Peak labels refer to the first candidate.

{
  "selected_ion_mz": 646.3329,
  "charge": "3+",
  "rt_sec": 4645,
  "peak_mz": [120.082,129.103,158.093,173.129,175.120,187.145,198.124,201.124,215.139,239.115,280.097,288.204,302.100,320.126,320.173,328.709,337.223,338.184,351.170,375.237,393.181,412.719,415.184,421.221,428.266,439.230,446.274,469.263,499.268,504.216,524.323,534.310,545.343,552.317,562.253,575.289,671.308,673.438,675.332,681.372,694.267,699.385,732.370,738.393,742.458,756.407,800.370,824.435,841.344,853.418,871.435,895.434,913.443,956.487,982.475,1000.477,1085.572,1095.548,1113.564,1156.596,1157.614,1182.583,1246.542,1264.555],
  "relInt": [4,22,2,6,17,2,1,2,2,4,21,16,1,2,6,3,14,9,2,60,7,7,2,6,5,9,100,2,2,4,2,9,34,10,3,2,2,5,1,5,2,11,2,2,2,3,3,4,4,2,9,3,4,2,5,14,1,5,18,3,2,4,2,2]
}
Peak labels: 446.274 (y4), 375.237 (y3), 545.343 (y5), 280.097 (int C(triox)K), 1113.564 (b10), 175.120 (y1), 288.204 (y2), 1000.477 (b9), 337.223 (y6^2+), 699.385 (b6), 552.317 (b5), 534.310 (b5-H2O), 338.184 (b3), 871.435 (b8), 439.230 (b4), 393.181 (int LC(triox)K), 412.719 (y7^2+), 421.221 (b4-H2O), 320.173 (b3-H2O), 173.129 (a2), 673.438 (y6), 681.372 (b6-H2O), 1095.548 (b10-H2O), 982.475 (b9-H2O), 428.266 (y4-H2O), 239.115 (int HT), 824.435 (y7), 120.082 (immonium F), 328.709 (y6-NH3^2+), 756.407 (b7), 499.268 (int HTLF), 1264.555 (b11), 415.184 (int GDEL), 187.145 (int TL-CO), 853.418 (b8-H2O), 215.139 (int TL), 469.263 (y8^2+), 320.126 (int FGD), 524.323 (a5), 158.093 (y1-NH3), 1246.542 (b11-H2O), 738.393 (b7-H2O), 201.124 (b2), 1085.572 (a10), 302.100 (int GDE)
Putative peptide: SLHTLFGDELC(triox)KVASLR (confidence 0.85); another sequence or form (confidence 0.15)
PTMs: trioxidation on C11
Calculated monoisotopic mass: 1935.9724 Da
Matched intensity: 87%
From protein: Albumin (ALB, P02769)
Protein's organism: Bos taurus
Measured neutral mass: 1935.977 Da
Order not shown by the fragments: S1-L2

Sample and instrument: Material from Mus musculus was analysed. Cleaved with trypsin. The fragmentation method was HCD, and the measurements were made on Q Exactive.